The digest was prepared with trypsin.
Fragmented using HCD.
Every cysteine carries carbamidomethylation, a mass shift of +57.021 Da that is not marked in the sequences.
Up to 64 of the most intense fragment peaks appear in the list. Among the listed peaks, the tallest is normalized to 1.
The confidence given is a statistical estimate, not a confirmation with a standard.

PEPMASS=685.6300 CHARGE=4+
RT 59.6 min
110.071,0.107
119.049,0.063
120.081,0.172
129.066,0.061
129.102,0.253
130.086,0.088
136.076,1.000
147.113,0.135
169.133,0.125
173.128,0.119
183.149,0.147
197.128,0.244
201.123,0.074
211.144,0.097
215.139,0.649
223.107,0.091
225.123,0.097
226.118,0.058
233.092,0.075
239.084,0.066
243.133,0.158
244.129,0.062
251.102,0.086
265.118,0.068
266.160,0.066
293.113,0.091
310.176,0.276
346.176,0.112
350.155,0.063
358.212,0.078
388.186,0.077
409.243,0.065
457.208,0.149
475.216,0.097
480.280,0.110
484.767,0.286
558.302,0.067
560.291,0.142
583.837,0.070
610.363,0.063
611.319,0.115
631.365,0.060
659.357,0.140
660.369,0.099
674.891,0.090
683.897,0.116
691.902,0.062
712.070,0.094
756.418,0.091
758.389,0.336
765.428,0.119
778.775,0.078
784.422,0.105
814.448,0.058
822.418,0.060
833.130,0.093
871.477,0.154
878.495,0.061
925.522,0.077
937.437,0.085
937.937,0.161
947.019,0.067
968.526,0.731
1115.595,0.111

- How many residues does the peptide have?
  Number of residues: 23.

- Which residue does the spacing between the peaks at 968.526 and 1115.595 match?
  The separation is 147.069, consistent with phenylalanine (F) at residue mass 147.068.

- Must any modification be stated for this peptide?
  Nope.

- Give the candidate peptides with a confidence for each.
  ELYSILQHKGLVDKFPLFMAVYK
Conf.: 0.99
Alternatives: -

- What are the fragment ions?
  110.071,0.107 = immonium H
119.049,0.063 = unassigned
120.081,0.172 = immonium F
129.066,0.061 = unassigned
129.102,0.253 = y1-H2O
130.086,0.088 = y1-NH3
136.076,1.000 = immonium Y
147.113,0.135 = y1
169.133,0.125 = unassigned
173.128,0.119 = internal-SI-CO
183.149,0.147 = internal-PL-CO
197.128,0.244 = unassigned
201.123,0.074 = internal-SI
211.144,0.097 = internal-PL
215.139,0.649 = a2
223.107,0.091 = internal-YS-CO
225.123,0.097 = b2-H2O
226.118,0.058 = unassigned
233.092,0.075 = internal-YS-H2O
239.084,0.066 = unassigned
243.133,0.158 = b2
244.129,0.062 = internal-DK
251.102,0.086 = internal-YS
265.118,0.068 = unassigned
266.160,0.066 = internal-HK
293.113,0.091 = unassigned
310.176,0.276 = y2
346.176,0.112 = unassigned
350.155,0.063 = internal-FMA
358.212,0.078 = internal-FPL
388.186,0.077 = b3-H2O
409.243,0.065 = y3
457.208,0.149 = unassigned
475.216,0.097 = b4-H2O
480.280,0.110 = y4
484.767,0.286 = y8 2+
558.302,0.067 = y9 2+
560.291,0.142 = internal-PLFMA
583.837,0.070 = unassigned
610.363,0.063 = unassigned
611.319,0.115 = y5
631.365,0.060 = unassigned
659.357,0.140 = internal-PLFMAV
660.369,0.099 = unassigned
674.891,0.090 = unassigned
683.897,0.116 = unassigned
691.902,0.062 = unassigned
712.070,0.094 = y18 3+
756.418,0.091 = unassigned
758.389,0.336 = y6
765.428,0.119 = unassigned
778.775,0.078 = y20 3+
784.422,0.105 = unassigned
814.448,0.058 = y14 2+
822.418,0.060 = unassigned
833.130,0.093 = y21 3+
871.477,0.154 = y7
878.495,0.061 = y15 2+
925.522,0.077 = unassigned
937.437,0.085 = unassigned
937.937,0.161 = unassigned
947.019,0.067 = y16 2+
968.526,0.731 = y8
1115.595,0.111 = y9

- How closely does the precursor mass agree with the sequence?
  Theoretical m/z 685.6290; mass error +1.4 ppm.

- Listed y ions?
  y1, y2, y3, y4, y5, y6, y7, y8, y9, y14, y15, y16, y18, y20 and y21.

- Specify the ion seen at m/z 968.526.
  m/z 968.526 represents y8, namely the last 8 residues (PLFMAVYK), charge 1+.